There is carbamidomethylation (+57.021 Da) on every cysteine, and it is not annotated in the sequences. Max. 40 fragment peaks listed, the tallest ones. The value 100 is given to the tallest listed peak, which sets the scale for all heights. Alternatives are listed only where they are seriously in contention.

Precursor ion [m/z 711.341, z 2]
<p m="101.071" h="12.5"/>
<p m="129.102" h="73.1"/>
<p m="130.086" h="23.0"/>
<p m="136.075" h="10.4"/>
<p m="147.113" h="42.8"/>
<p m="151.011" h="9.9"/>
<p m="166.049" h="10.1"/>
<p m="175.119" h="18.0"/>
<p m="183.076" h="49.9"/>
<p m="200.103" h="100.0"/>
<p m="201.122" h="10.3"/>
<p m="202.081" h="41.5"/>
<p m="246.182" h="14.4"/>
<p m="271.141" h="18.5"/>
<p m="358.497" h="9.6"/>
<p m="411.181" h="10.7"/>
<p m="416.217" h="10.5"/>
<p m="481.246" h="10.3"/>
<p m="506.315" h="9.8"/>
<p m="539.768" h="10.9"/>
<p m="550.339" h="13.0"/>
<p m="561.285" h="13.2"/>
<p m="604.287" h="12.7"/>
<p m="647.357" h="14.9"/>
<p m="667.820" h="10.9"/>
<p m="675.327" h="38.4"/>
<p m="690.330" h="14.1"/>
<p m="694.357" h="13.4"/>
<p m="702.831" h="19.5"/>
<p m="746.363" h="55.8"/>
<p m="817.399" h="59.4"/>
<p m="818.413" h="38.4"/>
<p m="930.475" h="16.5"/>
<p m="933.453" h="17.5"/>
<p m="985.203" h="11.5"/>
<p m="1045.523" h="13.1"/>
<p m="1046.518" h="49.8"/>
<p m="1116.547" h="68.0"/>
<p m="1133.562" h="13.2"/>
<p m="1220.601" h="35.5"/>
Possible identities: {"SNSSLDKEGEEVK": "99%"}
Explained intensity: 46%
Bond coverage: 10 of 12
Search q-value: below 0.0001
Measured neutral mass: 1420.667 Da
Order taken from the database: G9-E11
Matched peaks:
147.113	y1 +K
246.182	y2 +V
561.285	y5 +GEE
690.330	y6 +E
818.413	y7 +K
933.453	y8 +D
1046.518	y9 +L
1133.562	y10 +S
1220.601	y11 +S
667.820	y12 2+ +N
202.081	b2 +SN
129.102	y1-H2O
130.086	y1-NH3
1116.547	y10-NH3
702.831	p-NH3 2+

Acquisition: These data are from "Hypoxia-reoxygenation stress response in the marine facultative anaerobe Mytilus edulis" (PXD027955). Material from Mytilus edulis was analysed. Sample details: material: digestive gland mitochondria; extract: phosphoprotein enrichment; treatment: hypoxia-reoxygenation (10 min anoxia, 15 min reoxygenation). Protease used: trypsin. What were the spectra measured on? Q Exactive.